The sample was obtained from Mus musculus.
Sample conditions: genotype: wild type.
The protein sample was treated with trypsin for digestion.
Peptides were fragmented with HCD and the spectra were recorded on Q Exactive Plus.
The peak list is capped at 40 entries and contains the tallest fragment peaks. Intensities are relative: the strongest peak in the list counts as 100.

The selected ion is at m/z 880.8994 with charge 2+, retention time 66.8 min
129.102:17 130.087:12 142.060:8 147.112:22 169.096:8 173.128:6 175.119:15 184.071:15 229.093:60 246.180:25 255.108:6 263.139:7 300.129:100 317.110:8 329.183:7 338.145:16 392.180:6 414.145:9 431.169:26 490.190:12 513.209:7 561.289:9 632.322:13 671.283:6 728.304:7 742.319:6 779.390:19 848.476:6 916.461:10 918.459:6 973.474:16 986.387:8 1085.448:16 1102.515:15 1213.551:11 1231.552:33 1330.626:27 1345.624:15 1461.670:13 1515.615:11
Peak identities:
129.102	y1-H2O
130.087	y1-NH3
147.112	y1
229.093	b2
246.180	y2
300.129	b3
414.145	b4-NH3
431.169	b4
513.209	b5-NH3
561.289	y5
632.322	y6
779.390	y7
916.461	y8
973.474	y9
1102.515	y10
1213.551	y11-H2O
1231.552	y11
1330.626	y12
1461.670	y13
1515.615	b14
Peptide candidates:
- [Carbamidomethyl]-GNAMVEEGHFAAEDVK, probability 70%
Observed mass: 1759.784 Da